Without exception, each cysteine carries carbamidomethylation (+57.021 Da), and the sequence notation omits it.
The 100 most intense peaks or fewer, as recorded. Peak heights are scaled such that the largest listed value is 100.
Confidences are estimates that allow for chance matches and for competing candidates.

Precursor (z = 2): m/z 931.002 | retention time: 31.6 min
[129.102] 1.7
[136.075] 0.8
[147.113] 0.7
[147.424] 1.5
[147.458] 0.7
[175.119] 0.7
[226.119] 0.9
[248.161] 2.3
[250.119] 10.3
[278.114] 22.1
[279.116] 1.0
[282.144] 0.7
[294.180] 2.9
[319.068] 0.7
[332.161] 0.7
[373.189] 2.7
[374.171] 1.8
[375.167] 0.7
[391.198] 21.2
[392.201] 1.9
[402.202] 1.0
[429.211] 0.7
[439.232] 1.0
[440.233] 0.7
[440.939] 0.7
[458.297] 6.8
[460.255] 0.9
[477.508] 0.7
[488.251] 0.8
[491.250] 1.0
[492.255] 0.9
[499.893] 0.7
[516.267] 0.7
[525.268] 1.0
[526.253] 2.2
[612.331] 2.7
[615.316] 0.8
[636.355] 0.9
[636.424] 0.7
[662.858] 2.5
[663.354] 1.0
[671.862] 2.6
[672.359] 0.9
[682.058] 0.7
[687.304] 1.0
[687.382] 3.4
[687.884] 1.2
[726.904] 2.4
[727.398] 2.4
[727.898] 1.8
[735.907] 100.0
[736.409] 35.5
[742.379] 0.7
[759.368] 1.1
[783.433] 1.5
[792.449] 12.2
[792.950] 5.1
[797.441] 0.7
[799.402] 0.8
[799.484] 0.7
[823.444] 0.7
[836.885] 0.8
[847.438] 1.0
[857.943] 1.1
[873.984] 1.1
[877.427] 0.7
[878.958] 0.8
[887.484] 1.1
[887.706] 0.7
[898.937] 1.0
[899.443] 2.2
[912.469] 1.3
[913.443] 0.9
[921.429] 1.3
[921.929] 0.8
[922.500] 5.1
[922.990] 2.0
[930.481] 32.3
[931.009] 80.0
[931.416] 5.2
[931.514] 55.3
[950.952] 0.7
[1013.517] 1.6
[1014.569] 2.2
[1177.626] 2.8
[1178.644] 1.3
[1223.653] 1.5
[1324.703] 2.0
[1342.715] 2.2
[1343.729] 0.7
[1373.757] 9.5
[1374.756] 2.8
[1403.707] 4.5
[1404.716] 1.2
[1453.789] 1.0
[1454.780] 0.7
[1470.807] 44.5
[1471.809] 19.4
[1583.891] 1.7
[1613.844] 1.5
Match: NYLPPVYSQRGQPLTK (prob. 99%)
Molecular formula: C85H133N23O24
Matched intensity: 58%
Observed mass: 1859.989 Da
Peak labels:
- y13++, 735.91
- y13, 1470.81
- y13++ iso1, 736.41
- b2, 278.11
- b3, 391.20
- y13 iso1, 1471.81
- y14++, 792.45
- a2, 250.12
- y12, 1373.76
- y4, 458.30
- y14++ iso1, 792.95
- b12, 1403.71
- y12++, 687.38
- internal PPV, 294.18
- y10, 1177.63
- y12 iso1, 1374.76
- b3-H2O, 373.19
- y13-H2O++, 726.90
- y2, 248.16
- y9, 1014.57
- b3 iso1, 392.20
- b3-NH3, 374.17
- y1-H2O, 129.10
- y14, 1583.89
- b14, 1613.84
- y12++ iso1, 687.88
- b12 iso1, 1404.72
- b15++, 857.94
- y15++, 873.98
- y13-NH3, 1453.79
- b2 iso1, 279.12
- b7, 847.44
- internal QP, 226.12
- a4, 460.26
- imm Y, 136.08
- b4, 488.25
- y7, 799.48
- y1, 147.11
- y13-NH3 iso1, 1454.78

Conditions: Experimental condition: run type: standard. These are HCD spectra. Sample: chemically synthesised peptides.